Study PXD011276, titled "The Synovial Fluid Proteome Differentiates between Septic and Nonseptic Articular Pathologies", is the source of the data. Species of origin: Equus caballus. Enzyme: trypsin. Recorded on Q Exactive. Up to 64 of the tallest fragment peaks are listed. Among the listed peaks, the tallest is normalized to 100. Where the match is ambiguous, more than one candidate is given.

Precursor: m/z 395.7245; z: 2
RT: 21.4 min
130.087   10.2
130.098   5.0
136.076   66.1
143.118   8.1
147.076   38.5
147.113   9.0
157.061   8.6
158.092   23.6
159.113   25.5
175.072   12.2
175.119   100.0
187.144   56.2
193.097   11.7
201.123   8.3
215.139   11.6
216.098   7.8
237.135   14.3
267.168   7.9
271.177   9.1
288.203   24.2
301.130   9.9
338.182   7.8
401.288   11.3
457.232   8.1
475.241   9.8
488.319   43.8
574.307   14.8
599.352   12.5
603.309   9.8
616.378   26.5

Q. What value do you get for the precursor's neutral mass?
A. It is 789.434 Da, since (m/z − 1.00728) × 2 gives that value.

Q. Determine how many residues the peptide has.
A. 7 amino acid residues.

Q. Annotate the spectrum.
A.
- a2, 147.076
- b2-H2O, 157.061
- y1-NH3, 158.092
- b2, 175.072
- y1, 175.119
- int. SL, 201.123
- int. SQ, 216.098
- y2-NH3, 271.177
- y2, 288.203
- y3, 401.288
- y4, 488.319
- y5-NH3, 599.352
- y5, 616.378

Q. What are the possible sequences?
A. SSQSLLR
Certainty: confident